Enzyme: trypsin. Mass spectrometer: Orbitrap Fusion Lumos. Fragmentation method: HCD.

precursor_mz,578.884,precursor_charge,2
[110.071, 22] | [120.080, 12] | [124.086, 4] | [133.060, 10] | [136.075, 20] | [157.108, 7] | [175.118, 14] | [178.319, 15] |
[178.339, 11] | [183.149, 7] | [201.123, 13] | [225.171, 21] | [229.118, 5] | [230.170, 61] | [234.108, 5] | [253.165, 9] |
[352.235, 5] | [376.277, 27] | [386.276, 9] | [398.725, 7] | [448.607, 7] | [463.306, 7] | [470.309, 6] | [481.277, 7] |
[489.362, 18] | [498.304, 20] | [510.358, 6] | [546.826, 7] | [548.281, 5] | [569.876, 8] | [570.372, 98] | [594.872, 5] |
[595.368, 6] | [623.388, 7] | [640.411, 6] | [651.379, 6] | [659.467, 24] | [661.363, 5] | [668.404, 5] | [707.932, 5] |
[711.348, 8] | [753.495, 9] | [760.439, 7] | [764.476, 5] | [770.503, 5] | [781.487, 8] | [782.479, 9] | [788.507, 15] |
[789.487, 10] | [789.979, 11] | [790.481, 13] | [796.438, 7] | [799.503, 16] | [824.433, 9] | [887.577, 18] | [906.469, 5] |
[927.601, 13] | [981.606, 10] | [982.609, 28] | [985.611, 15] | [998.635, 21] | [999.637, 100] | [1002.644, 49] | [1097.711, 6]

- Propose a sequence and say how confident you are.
  RIVEGILK(+229.16)
Assignment confidence: almost certain

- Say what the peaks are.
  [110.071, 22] unknown | [120.080, 12] unknown | [124.086, 4] unknown | [133.060, 10] unknown | [136.075, 20] unknown | [157.108, 7] unknown | [175.118, 14] unknown | [178.319, 15] unknown |
[178.339, 11] unknown | [183.149, 7] unknown | [201.123, 13] unknown | [225.171, 21] unknown | [229.118, 5] unknown | [230.170, 61] whole tag | [234.108, 5] unknown | [253.165, 9] b2-NH3 |
[352.235, 5] b3-NH3 | [376.277, 27] y1 | [386.276, 9] unknown | [398.725, 7] unknown | [448.607, 7] unknown | [463.306, 7] unknown | [470.309, 6] a4 | [481.277, 7] b4-NH3 |
[489.362, 18] y2 | [498.304, 20] b4 | [510.358, 6] unknown | [546.826, 7] unknown | [548.281, 5] unknown | [569.876, 8] prec-H2O^2+ | [570.372, 98] prec-NH3^2+ | [594.872, 5] unknown |
[595.368, 6] unknown | [623.388, 7] unknown | [640.411, 6] a6 | [651.379, 6] b6-NH3 | [659.467, 24] y4 | [661.363, 5] unknown | [668.404, 5] b6 | [707.932, 5] unknown |
[711.348, 8] unknown | [753.495, 9] a7 | [760.439, 7] unknown | [764.476, 5] b7-NH3 | [770.503, 5] y5-H2O | [781.487, 8] b7 | [782.479, 9] unknown | [788.507, 15] y5 |
[789.487, 10] unknown | [789.979, 11] unknown | [790.481, 13] unknown | [796.438, 7] unknown | [799.503, 16] unknown | [824.433, 9] unknown | [887.577, 18] y6 | [906.469, 5] unknown |
[927.601, 13] unknown | [981.606, 10] unknown | [982.609, 28] unknown | [985.611, 15] unknown | [998.635, 21] unknown | [999.637, 100] unknown | [1002.644, 49] unknown | [1097.711, 6] unknown

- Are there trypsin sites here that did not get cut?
  Cleavage did not occur after R1; the total is 1.